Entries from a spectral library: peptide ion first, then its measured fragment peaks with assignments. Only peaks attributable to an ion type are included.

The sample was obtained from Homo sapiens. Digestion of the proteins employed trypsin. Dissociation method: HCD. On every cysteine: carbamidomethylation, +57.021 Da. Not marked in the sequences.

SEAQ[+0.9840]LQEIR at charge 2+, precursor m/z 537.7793
173.093 (Intensität 6) "int. EA-CO"
175.120 (Intensität 16) "y1"
189.089 (Intensität 62) "a2"
199.073 (Intensität 3) "b2-H2O"
201.089 (Intensität 18) "int. EA"
217.084 (Intensität 68) "b2"
242.152 (Intensität 3) "int. LQ"
258.110 (Intensität 1) "int. QE"
270.110 (Intensität 3) "b3-H2O"
288.121 (Intensität 20) "b3"
288.205 (Intensität 22) "y2"
329.700 (Intensität 3) "y5²⁺"
371.195 (Intensität 3) "int. Q[+0.9840]LQ"
389.172 (Intensität 2) "a4"
399.155 (Intensität 3) "b4-H2O"
417.164 (Intensität 9) "b4"
417.249 (Intensität 17) "y3"
527.297 (Intensität 1) "y4-H2O"
528.283 (Intensität 6) "y4-NH3"
545.309 (Intensität 35) "y4"
658.394 (Intensität 58) "y5"
769.423 (Intensität 6) "y6-H2O"
787.438 (Intensität 39) "y6"
840.468 (Intensität 1) "y7-H2O"
841.451 (Intensität 3) "y7-NH3"
858.475 (Intensität 100) "y7"
969.512 (Intensität 2) "y8-H2O"
Confidence: almost certain, 99%

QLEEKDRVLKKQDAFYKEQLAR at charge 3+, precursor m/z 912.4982
214.155 (Intensität 12) "a2"
224.139 (Intensität 4) "b2-H2O"
242.149 (Intensität 3) "b2"
359.240 (Intensität 2) "y3"
487.294 (Intensität 7) "y4"
527.780 (Intensität 2) "y8²⁺"
611.347 (Intensität 6) "b10-H2O²⁺"
616.342 (Intensität 11) "y5"
675.398 (Intensität 6) "b11-H2O²⁺"
675.887 (Intensität 7) "b11-NH3²⁺"
684.399 (Intensität 3) "b11²⁺"
684.849 (Intensität 3) "y11²⁺"
726.329 (Intensität 2) "b6-NH3"
739.918 (Intensität 7) "b12-NH3²⁺"
744.439 (Intensität 12) "y6"
748.436 (Intensität 2) "b12²⁺"
748.902 (Intensität 8) "y12²⁺"
749.403 (Intensität 9) "y12²⁺ iso1"
796.936 (Intensität 6) "b13-H2O²⁺"
797.432 (Intensität 10) "b13-NH3²⁺"
805.943 (Intensität 5) "b13²⁺"
812.946 (Intensität 7) "y13²⁺"
832.459 (Intensität 6) "b14-H2O²⁺"
869.812 (Intensität 3) "y21³⁺"
905.991 (Intensität 4) "b15-H2O²⁺"
906.493 (Intensität 46) "parent-H2O³⁺"
906.826 (Intensität 100) "parent-NH3³⁺"
914.999 (Intensität 3) "b15²⁺"
988.543 (Intensität 3) "y16-NH3²⁺"
996.522 (Intensität 3) "b16²⁺"
997.059 (Intensität 8) "y16²⁺"
1054.572 (Intensität 20) "y8"
1094.584 (Intensität 3) "b9-NH3"
1111.613 (Intensität 3) "b9"
1116.587 (Intensität 2) "b18-NH3²⁺"
1118.623 (Intensität 7) "y18²⁺"
1125.601 (Intensität 23) "y9"
1183.152 (Intensität 2) "y19²⁺"
1222.675 (Intensität 6) "b10-NH3"
1239.158 (Intensität 6) "y20-NH3²⁺"
1239.704 (Intensität 10) "b10"
1240.630 (Intensität 15) "y10"
1247.681 (Intensität 14) "y20²⁺"
1350.776 (Intensität 3) "b11-NH3"
1351.683 (Intensität 3) "y11-NH3"
1368.686 (Intensität 17) "y11"
1496.780 (Intensität 3) "y12"
Confidence: almost certain, 99%

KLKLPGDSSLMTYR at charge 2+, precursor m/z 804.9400
175.119 (Intensität 6) "y1"
224.176 (Intensität 5) "b2-H2O"
242.186 (Intensität 12) "b2"
355.269 (Intensität 7) "int. LKL"
370.281 (Intensität 10) "b3"
455.371 (Intensität 4) "a4"
465.354 (Intensität 26) "b4-H2O"
483.365 (Intensität 18) "b4"
563.763 (Intensität 7) "y10²⁺"
620.305 (Intensität 3) "y11²⁺"
684.352 (Intensität 9) "y12²⁺"
740.890 (Intensität 1) "y13²⁺"
752.460 (Intensität 2) "b7"
795.928 (Intensität 2) "parent-H2O²⁺"
796.428 (Intensität 3) "parent-NH3²⁺"
857.417 (Intensität 10) "y7"
972.440 (Intensität 2) "y8"
1029.462 (Intensität 4) "y9"
1108.510 (Intensität 2) "y10-H2O"
1109.497 (Intensität 3) "y10-NH3"
1126.519 (Intensität 100) "y10"
1239.605 (Intensität 15) "y11"
1367.689 (Intensität 4) "y12"
Confidence: almost certain, 99%

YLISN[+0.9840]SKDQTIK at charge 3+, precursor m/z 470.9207
129.102 (Intensität 21) "y1-H2O"
130.086 (Intensität 9) "y1-NH3"
136.076 (Intensität 100) "immonium Y"
147.113 (Intensität 16) "y1"
173.128 (Intensität 8) "int. IS-CO"
187.144 (Intensität 8) "int. TI-CO"
199.180 (Intensität 16) "int. LI-CO"
201.123 (Intensität 8) "int. IS"
215.139 (Intensität 2) "int. TI"
227.175 (Intensität 5) "int. LI"
249.159 (Intensität 68) "a2"
260.196 (Intensität 5) "y2"
277.154 (Intensität 16) "b2"
298.140 (Intensität 3) "int. ISN[+0.9840]-H2O"
316.148 (Intensität 2) "int. ISN[+0.9840]"
361.243 (Intensität 2) "y3"
410.231 (Intensität 28) "y7²⁺"
459.234 (Intensität 2) "y8-NH3²⁺"
467.745 (Intensität 18) "y8²⁺"
489.303 (Intensität 6) "y4"
502.257 (Intensität 7) "y9-H2O²⁺"
511.261 (Intensität 42) "y9²⁺"
558.802 (Intensität 4) "y10-H2O²⁺"
567.804 (Intensität 24) "y10²⁺"
586.320 (Intensität 2) "y5-H2O"
604.331 (Intensität 13) "y5"
615.334 (Intensität 2) "y11-H2O²⁺"
624.344 (Intensität 7) "y11²⁺"
732.423 (Intensität 5) "y6"
819.456 (Intensität 15) "y7"
934.482 (Intensität 14) "y8"
1003.499 (Intensität 2) "y9-H2O"
1021.515 (Intensität 21) "y9"
Confidence: almost certain, 99%